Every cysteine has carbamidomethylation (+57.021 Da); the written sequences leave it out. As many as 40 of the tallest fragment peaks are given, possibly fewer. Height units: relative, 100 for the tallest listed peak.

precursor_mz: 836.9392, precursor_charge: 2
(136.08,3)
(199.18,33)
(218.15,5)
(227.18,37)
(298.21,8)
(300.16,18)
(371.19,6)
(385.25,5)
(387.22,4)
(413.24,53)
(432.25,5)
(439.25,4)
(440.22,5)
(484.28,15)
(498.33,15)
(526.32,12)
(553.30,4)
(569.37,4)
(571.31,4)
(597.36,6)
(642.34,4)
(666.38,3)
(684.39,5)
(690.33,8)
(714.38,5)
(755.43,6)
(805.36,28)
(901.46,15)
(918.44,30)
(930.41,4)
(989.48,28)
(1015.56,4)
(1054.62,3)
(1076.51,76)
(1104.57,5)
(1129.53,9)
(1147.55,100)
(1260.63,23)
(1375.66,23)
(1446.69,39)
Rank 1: LLADIASAIDEEDVAK [confident, 99%]
Share of listed intensity explained: 88%
Cleavages seen: 11 of 15
Source protein: Alpha-soluble NSF attachment protein 2 (E5676_scaffold409G001460, A0A5A7UE97)
Matched peaks:
218.15,y2+
432.25,y4+
690.33,y6+
805.36,y7+
918.44,y8+
989.48,y9+
1076.51,y10+
1147.55,y11+
1260.63,y12+
1375.66,y13+
1446.69,y14+
227.18,b2+
298.21,b3+
413.24,b4+
526.32,b5+
597.36,b6+
684.39,b7+
755.43,b8+
1129.53,y11-H2O+
666.38,b7-H2O+
199.18,a2+
385.25,a4+
498.33,a5+
569.37,a6+
300.16,int LAD
371.19,int ADIA

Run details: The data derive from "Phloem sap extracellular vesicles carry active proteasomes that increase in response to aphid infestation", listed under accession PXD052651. The sample is from Cucumis melo var. momordica. Sample conditions: material: phloem sap extracellular vesicles. Protease: trypsin. The instrument was TripleTOF 5600.